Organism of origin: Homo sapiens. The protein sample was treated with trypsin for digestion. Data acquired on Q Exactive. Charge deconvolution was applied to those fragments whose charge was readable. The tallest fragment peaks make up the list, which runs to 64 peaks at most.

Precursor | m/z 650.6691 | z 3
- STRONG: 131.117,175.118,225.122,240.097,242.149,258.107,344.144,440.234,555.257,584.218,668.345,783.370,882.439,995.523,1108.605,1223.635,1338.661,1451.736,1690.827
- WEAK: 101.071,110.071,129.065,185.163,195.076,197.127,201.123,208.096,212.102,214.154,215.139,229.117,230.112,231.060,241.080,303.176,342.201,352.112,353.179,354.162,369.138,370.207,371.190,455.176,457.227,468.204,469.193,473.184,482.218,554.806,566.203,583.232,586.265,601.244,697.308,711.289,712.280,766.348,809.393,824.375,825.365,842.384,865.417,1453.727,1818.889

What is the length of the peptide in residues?
It contains 16 residues.

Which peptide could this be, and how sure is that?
{"LQQELDDLLVDLDHQR": "firm"}

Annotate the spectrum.
882.439 y7
783.370 y6
440.234 y3
995.523 y8
668.345 y5
242.149 b2
344.144 int. LDD
1338.661 y11
1223.635 y10
225.122 b2-NH3
1690.827 y14-H2O
555.257 y4
1108.605 y9
240.097 int. QE-H2O
1451.736 y12
175.118 y1
258.107 int. QE
457.227 int. LDDL
101.071 imm(Q)
303.176 y2
229.117 int. LD
842.384 b7
230.112 int. QE-CO
825.365 b7-NH3
766.348 y6-NH3
370.207 b3
371.190 int. QEL
201.123 int. LD-CO
110.071 imm(H)
554.806 y9^2
865.417 y7-NH3
824.375 b7-H2O
1818.889 y15-H2O
473.184 int. ELDD
231.060 int. DD
214.154 a2
353.179 b3-NH3
482.218 b4-NH3
342.201 int. DLL

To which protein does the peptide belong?
Myosin-9 (MYH9, P35579), residues 1418 to 1433.

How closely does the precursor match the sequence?
Calculated m/z: 650.6691; error: 0.0 ppm.

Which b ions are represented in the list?
b2, b3 and b7.

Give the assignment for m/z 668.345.
Ion: y5. m/z: 668.345. Corresponds to the last 5 residues (LDHQR), charge 1+.